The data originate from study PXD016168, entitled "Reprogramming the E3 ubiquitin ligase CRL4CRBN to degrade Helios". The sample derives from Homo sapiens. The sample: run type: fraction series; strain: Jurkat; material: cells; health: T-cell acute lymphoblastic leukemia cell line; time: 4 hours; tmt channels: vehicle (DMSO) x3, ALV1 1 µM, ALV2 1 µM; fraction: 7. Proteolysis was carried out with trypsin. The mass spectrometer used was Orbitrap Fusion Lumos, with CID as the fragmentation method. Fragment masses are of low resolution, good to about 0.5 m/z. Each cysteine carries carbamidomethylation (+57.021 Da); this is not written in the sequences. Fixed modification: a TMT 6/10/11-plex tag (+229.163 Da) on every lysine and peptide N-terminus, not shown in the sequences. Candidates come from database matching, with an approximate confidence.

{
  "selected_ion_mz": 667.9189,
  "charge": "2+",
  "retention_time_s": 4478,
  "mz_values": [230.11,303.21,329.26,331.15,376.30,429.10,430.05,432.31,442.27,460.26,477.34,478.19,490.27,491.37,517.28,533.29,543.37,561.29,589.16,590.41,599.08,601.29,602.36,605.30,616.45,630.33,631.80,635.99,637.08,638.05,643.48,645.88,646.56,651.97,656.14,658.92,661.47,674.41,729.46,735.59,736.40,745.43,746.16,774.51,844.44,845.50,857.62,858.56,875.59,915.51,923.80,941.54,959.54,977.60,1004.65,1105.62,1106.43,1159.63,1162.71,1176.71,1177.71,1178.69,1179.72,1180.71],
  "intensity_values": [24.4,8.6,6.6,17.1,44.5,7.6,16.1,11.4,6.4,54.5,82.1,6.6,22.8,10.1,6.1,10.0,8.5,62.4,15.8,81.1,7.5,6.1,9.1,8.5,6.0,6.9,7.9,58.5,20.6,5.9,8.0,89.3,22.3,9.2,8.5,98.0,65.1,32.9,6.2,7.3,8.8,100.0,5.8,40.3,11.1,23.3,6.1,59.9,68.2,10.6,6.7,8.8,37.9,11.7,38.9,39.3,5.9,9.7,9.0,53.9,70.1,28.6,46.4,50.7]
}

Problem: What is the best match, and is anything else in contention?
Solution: TETLALTK
Match confidence: confident

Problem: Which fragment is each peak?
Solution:
a1	303.21
b1	331.15
y1	376.30
a2	432.31
b2-H2O	442.27
b2	460.26
y2	477.34
y2 M+1	478.19
a3	533.29
b3-H2O	543.37
b3	561.29
y3	590.41
y4-H2O	643.48
p-H2O 2+	658.92
y4	661.47
b4	674.41
b5	745.43
y5	774.51
y6-H2O	857.62
b6	858.56
y6	875.59
b7-H2O	941.54
b7	959.54
y7	1004.65

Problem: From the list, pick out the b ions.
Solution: b1, b2, b3, b4, b5, b6 and b7.

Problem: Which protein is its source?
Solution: Telomere-associated protein RIF1 (RIF1, Q5UIP0), residues 331 to 338.